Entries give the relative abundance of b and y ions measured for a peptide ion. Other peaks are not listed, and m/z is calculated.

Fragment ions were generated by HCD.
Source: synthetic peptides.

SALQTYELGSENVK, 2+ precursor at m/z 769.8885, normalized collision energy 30
147.113;0.240 (y1), 159.076;0.291 (b2), 246.181;0.081 (y2), 272.160;0.360 (b3), 360.224;0.182 (y3)
400.219;0.181 (b4), 489.267;0.110 (y4), 501.267;0.085 (b5), 576.299;0.186 (y5), 633.320;0.866 (y6)
634.312;0.226 (y11^2), 664.330;0.046 (b6), 746.404;0.585 (y7), 793.373;0.053 (b7), 875.447;0.602 (y8)
1038.510;0.801 (y9), 1139.558;1.000 (y10), 1267.616;0.198 (y11)

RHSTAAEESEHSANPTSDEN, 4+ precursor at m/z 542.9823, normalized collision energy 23
133.061;0.424 (y1), 262.103;0.034 (y2), 312.664;0.028 (b6^2), 377.186;0.053 (b7^2), 441.707;0.068 (b8^2)
464.162;0.024 (y4), 485.223;0.037 (b9^2), 503.222;0.174 (b14^3), 535.573;0.026 (b15^3), 549.744;0.014 (b10^2)
569.256;0.112 (b16^3), 618.274;0.019 (b11^2), 636.609;0.048 (b18^3), 662.263;0.020 (y6), 679.623;0.020 (b19^3)
697.308;0.094 (b13^2), 754.330;1.000 (b14^2), 802.856;0.016 (b15^2), 853.380;0.093 (b16^2), 896.896;0.031 (b17^2)
954.409;0.201 (b18^2)

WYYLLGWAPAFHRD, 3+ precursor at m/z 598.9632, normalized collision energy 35
214.106;0.012 (y3^2), 287.640;0.021 (y4^2), 290.146;0.067 (y2), 323.159;0.126 (y5^2), 350.150;0.205 (b2)
371.685;0.374 (y6^2), 407.204;0.051 (y7^2), 427.205;0.139 (y3), 500.243;0.005 (y8^2), 513.213;0.093 (b3)
528.754;0.022 (y9^2), 574.273;0.259 (y4), 585.296;0.018 (y10^2), 626.297;0.017 (b4), 645.310;0.299 (y5)
723.370;0.015 (y12^2), 739.381;0.013 (b5), 742.363;1.000 (y6), 813.400;0.274 (y7), 999.480;0.071 (y8)
1056.501;0.214 (y9), 1169.585;0.092 (y10), 1282.669;0.013 (y11)

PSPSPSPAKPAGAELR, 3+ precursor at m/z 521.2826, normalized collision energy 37
175.119;0.167 (y1), 185.092;0.503 (b2), 288.203;0.208 (y2), 357.201;0.156 (y7^2), 369.177;0.130 (b4)
421.248;0.089 (y8^2), 505.293;0.405 (y10^2), 509.272;0.029 (b11^2), 545.304;0.126 (y5), 548.809;0.144 (y11^2)
597.336;0.234 (y12^2), 616.341;0.183 (y6), 640.852;0.211 (y13^2), 689.378;0.118 (y14^2), 694.364;0.030 (b15^2)
713.394;1.000 (y7), 721.352;0.044 (b8), 732.894;0.077 (y15^2), 841.489;0.075 (y8), 912.526;0.036 (y9)
1009.579;0.223 (y10), 1096.611;0.071 (y11), 1193.664;0.069 (y12)

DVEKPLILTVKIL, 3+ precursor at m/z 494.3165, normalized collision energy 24
132.102;0.102 (y1), 187.144;0.034 (y3^2), 215.103;0.246 (b2), 236.678;0.009 (y4^2), 245.186;0.055 (y2)
287.202;0.180 (y5^2), 341.692;0.038 (b6^2), 343.744;0.425 (y6^2), 344.145;0.035 (b3), 373.281;0.185 (y3)
398.234;0.122 (b7^2), 400.286;0.020 (y7^2), 454.776;0.101 (b8^2), 472.240;0.016 (b4), 472.349;0.327 (y4)
505.300;0.059 (b9^2), 569.293;0.008 (b5), 569.402;0.047 (y10^2), 573.397;1.000 (y5), 633.923;0.491 (y11^2)
675.424;0.131 (b12^2), 682.377;0.699 (b6), 686.481;0.527 (y6), 795.461;0.973 (b7), 799.565;0.019 (y7)
908.545;0.097 (b8), 1009.702;0.040 (y9), 1108.661;0.012 (b10)

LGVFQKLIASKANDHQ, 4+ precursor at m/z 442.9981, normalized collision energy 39
147.076;0.738 (y1), 171.113;0.391 (b2), 270.181;0.185 (b3), 284.135;1.000 (y2), 356.672;0.128 (y6^2)
399.162;0.241 (y3), 400.188;0.138 (y7^2), 435.707;0.149 (y8^2), 492.249;0.107 (y9^2), 513.205;0.406 (y4)
545.308;0.064 (b5), 548.791;0.097 (y10^2), 584.242;0.993 (y5), 612.838;0.104 (y11^2), 673.403;0.294 (b6)
712.337;0.253 (y6), 786.487;0.061 (b7), 799.369;0.450 (y7), 870.406;0.598 (y8), 983.490;0.260 (y9)
1096.575;0.181 (y10), 1224.670;0.047 (y11)

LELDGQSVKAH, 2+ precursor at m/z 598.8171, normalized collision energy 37
156.077;0.808 (y1), 227.114;0.329 (y2), 243.134;1.000 (b2), 355.209;0.409 (y3), 356.218;0.065 (b3)
363.698;0.070 (y7^2), 421.212;0.076 (y8^2), 454.277;0.131 (y4), 471.245;0.034 (b4), 477.754;0.052 (y9^2)
541.309;0.303 (y5), 726.389;0.323 (y7), 841.416;0.357 (y8), 842.425;0.091 (b8), 954.500;0.237 (y9)
1083.543;0.034 (y10)

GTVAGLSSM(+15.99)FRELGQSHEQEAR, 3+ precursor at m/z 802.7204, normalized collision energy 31
159.076;0.135 (b2), 175.119;0.227 (y1), 246.156;0.189 (y2), 258.145;0.266 (b3), 329.182;0.083 (b4)
386.203;0.045 (b5), 503.257;0.067 (y4), 720.353;0.049 (y12^2), 769.359;0.074 (y6), 793.887;0.220 (y13^2)
856.391;0.085 (y7), 867.405;0.125 (y14^2), 910.921;0.184 (y15^2), 954.437;0.557 (y16^2), 1010.979;0.124 (y17^2)
1039.490;1.000 (y18^2), 1075.008;0.742 (y19^2), 1124.542;0.135 (y20^2)

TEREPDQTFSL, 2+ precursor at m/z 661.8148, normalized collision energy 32
132.102;0.284 (y1), 219.134;1.000 (y2), 231.098;0.082 (b2), 364.664;0.060 (b6^2), 366.202;0.085 (y3)
387.199;0.132 (b3), 428.693;0.147 (b7^2), 467.250;0.056 (y4), 479.217;0.347 (b8^2), 516.241;0.272 (b4)
552.751;0.071 (b9^2), 595.309;0.016 (y5), 596.267;0.089 (b10^2), 613.294;0.043 (b5), 728.321;0.805 (b6)
807.388;0.021 (y7), 856.380;0.698 (b7), 957.427;0.905 (b8), 1092.532;0.074 (y9), 1104.496;0.568 (b9)
1191.528;0.098 (b10)

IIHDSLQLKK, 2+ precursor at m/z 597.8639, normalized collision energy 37
147.113;0.305 (y1), 227.175;0.059 (b2), 275.208;0.315 (y2), 364.234;0.247 (b3), 388.292;0.136 (y3)
479.261;0.095 (b4), 484.780;1.000 (y8^2), 516.350;0.071 (y4), 541.322;0.111 (y9^2), 566.293;0.175 (b5)
629.434;0.049 (y5), 679.377;0.117 (b6), 716.466;0.274 (y6), 807.436;0.190 (b7), 831.493;0.492 (y7)
920.520;0.034 (b8), 968.552;0.380 (y8), 1048.615;0.003 (b9), 1081.636;0.027 (y9)